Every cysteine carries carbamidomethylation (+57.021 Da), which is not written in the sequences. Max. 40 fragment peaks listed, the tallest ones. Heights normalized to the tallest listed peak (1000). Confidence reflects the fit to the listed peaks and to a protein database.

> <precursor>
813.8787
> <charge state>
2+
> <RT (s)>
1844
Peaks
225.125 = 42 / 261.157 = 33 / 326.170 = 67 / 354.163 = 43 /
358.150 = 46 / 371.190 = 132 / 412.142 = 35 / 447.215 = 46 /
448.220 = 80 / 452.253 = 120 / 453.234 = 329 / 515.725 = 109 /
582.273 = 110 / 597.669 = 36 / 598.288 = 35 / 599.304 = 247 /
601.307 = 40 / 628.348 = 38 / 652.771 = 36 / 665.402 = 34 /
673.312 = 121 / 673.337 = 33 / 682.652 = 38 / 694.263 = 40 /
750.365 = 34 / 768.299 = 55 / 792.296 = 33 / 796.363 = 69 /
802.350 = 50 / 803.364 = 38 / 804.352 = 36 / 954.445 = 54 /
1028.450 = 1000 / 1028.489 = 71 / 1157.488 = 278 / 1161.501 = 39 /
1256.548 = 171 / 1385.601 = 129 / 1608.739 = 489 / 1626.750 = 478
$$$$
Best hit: QLEVEPEEPEGENK
Reliability: secure, 99%
PTMs: none | Molecular formula: C68H107N17O29 | Mass error: +0.5 ppm | Cleavages seen: 8 of 13 | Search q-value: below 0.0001 | Organism: Bos taurus | Neutral mass: 1625.743 Da
Interpreted peaks: {"b2-NH3+": 225.13, "y2+": 261.16, "int VEP": 326.17, "b3-NH3+": 354.16, "b3+": 371.19, "y4+": 447.22, "b4-H2O+": 452.25, "b4-NH3+": 453.23, "b5-NH3+": 582.27, "b5+": 599.30, "y6+": 673.31, "y7+": 802.35, "b8+": 954.45, "y9+": 1028.45, "y10+": 1157.49, "y11+": 1256.55, "y12+": 1385.60, "parent+": 1626.75}

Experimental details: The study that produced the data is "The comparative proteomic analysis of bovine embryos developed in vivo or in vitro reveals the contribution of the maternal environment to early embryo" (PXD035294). The sample under study is from Bos taurus. The study compares the proteome of bovine embryos developed in vivo (recovered from superovulated, inseminated donors) with embryos produced in vitro, to assess the maternal contribution to early development. Pools of 4 grade-1 embryos at five stages (4-6 cell, 8-12 cell, morula, compact morula, blastocyst) were analysed by label-free quantitative nanoLC-MS/MS, with 3-4 pools per origin and stage. Cleaved with trypsin. Mass spectrometer: timsTOF.